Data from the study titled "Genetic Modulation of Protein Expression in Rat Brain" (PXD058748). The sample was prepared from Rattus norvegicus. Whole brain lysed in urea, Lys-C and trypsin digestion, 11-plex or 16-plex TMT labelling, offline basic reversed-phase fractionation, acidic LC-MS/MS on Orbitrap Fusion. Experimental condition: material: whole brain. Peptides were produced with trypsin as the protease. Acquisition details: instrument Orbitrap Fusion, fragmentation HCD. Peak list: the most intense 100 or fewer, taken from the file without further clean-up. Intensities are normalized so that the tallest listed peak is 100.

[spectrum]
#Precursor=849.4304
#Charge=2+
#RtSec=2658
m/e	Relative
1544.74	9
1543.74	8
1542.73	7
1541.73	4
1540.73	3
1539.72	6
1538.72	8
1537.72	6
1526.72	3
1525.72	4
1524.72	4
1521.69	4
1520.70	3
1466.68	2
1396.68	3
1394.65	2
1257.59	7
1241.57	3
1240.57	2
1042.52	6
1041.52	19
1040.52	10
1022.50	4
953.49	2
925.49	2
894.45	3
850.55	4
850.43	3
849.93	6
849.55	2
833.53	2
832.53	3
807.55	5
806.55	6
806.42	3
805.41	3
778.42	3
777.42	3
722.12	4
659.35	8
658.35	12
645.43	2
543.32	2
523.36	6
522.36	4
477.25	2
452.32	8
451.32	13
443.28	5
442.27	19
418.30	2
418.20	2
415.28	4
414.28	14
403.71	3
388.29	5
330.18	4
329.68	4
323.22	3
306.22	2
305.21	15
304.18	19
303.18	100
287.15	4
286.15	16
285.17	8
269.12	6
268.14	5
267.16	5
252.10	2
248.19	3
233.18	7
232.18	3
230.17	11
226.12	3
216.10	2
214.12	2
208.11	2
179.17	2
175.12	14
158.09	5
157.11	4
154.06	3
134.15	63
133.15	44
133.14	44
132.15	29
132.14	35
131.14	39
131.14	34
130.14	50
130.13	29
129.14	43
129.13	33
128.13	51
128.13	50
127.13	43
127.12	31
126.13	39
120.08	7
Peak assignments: 175.12 -> y(1) | 303.18 -> y(2) | 418.20 -> y(3) | 1040.52 -> y(8) | 442.27 -> b(1) | 543.32 -> b(2) | 658.35 -> b(3) | 805.41 -> b(4) | 157.11 -> y(1)-H2O | 158.09 -> y(1)-NH3 | 285.17 -> y(2)-H2O | 286.15 -> y(2)-NH3 | 1022.50 -> y(8)-H2O | 414.28 -> a(1) | 777.42 -> a(4) | 216.10 -> int. SQ | 120.08 -> immonium F | 305.21 -> intact tag | 126.13 -> reporter | 127.12 -> reporter | 127.13 -> reporter | 128.13 -> reporter | 128.13 -> reporter | 129.13 -> reporter | 129.14 -> reporter | 130.13 -> reporter | 130.14 -> reporter | 131.14 -> reporter | 131.14 -> reporter | 132.14 -> reporter | 132.15 -> reporter | 133.14 -> reporter | 133.15 -> reporter | 134.15 -> reporter | 287.15 -> y(2)-NH3 M+1 | 304.18 -> y(2) M+1 | 306.22 -> intact tag M+1 | 415.28 -> a(1) M+1 | 443.28 -> b(1) M+1 | 659.35 -> b(3) M+1 | 806.42 -> b(4) M+1
ID: (tmtpro)-HTDFFSQLDQR - 0.99
Modifications: a TMTpro tag on the N-terminus; Calculated monoisotopic mass: 1696.8494 Da; Error: -1.8 ppm; Residues whose order the peaks leave open: F5-L8